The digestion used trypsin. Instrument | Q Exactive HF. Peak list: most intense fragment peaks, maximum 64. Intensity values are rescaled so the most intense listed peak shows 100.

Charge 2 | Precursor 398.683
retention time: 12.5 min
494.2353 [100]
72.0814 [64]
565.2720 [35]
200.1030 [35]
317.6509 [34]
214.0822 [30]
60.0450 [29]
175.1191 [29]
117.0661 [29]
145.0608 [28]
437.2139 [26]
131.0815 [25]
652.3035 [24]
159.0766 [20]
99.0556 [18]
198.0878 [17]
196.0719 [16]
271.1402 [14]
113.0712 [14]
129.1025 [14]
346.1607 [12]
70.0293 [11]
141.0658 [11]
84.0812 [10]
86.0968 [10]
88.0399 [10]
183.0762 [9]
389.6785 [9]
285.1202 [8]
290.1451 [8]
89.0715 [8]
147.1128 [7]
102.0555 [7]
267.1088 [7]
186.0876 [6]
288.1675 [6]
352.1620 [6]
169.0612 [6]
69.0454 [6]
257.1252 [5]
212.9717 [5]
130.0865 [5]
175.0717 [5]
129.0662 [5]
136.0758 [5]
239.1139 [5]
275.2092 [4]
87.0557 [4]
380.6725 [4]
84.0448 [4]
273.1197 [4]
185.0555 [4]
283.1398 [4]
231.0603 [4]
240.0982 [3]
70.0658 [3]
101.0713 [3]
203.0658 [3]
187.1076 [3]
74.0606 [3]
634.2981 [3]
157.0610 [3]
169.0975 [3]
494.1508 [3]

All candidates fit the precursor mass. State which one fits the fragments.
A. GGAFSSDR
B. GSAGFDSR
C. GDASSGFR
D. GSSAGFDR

Select D (GSSAGFDR). b and y ions that find a matching peak: 3 for A, 4 for B, 1 for C and 8 for D.

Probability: 99%
Matched peaks: imm S 60.0450; imm D 88.0399; int. AG-CO 101.0713; a2 117.0661; int. AG 129.0662; int. SA-CO 131.0815; int. SA-H2O 141.0658; b2 145.0608; int. SS-H2O 157.0610; int. SA 159.0766; int. SS 175.0717; y1 175.1191; b3-H2O 214.0822; y2-NH3 273.1197; y5++ 283.1398; b4-H2O 285.1202; y2 290.1451; y6-H2O++ 317.6509; precursor-H2O++ 389.6785; y3 437.2139; y4 494.2353; y5 565.2720; y6-H2O 634.2981; y6 652.3035